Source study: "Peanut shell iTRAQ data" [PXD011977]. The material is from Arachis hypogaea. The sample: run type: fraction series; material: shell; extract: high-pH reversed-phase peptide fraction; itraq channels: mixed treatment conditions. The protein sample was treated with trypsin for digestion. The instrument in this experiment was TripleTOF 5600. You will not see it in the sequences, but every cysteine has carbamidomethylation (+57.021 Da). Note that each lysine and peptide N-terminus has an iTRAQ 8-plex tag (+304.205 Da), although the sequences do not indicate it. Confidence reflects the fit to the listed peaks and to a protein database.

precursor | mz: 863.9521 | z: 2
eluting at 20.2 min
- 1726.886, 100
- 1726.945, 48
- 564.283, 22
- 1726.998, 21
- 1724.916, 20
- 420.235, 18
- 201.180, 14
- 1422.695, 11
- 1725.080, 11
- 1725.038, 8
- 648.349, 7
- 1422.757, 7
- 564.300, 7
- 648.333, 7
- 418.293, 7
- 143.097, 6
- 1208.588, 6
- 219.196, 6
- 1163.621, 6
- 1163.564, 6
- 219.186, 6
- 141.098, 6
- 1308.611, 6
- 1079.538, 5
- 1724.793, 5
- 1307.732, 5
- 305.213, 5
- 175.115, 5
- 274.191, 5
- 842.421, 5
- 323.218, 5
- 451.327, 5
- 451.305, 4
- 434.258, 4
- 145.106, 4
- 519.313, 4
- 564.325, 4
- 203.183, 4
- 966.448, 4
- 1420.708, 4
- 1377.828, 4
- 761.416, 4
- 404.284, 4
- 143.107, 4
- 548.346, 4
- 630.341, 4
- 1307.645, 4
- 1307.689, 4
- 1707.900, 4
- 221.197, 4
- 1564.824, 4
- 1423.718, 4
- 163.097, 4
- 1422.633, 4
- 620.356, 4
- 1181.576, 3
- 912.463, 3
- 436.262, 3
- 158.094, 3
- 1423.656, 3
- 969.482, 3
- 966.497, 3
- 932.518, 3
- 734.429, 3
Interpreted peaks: 175.115: y1 +R, 564.283: y5, 966.448: y9, 1079.538: y10 +I, 1208.588: y11 +E, 1307.645: y12 +V, 420.235: b1 +D, 519.313: b2 +V, 648.349: b3 +E, 761.416: b4 +I, 1163.621: b8, 158.094: y1-NH3, 630.341: b3-H2O, 620.356: a3, 1726.886: precursor, 305.213: cleaved tag
Top candidate: DVEISTVDGFQGR - probable
Chemical formula: C67[13C]7H119N20[15N]O26; Calculated mass: 1725.8840 Da; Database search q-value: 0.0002; Observed mass: 1725.890 Da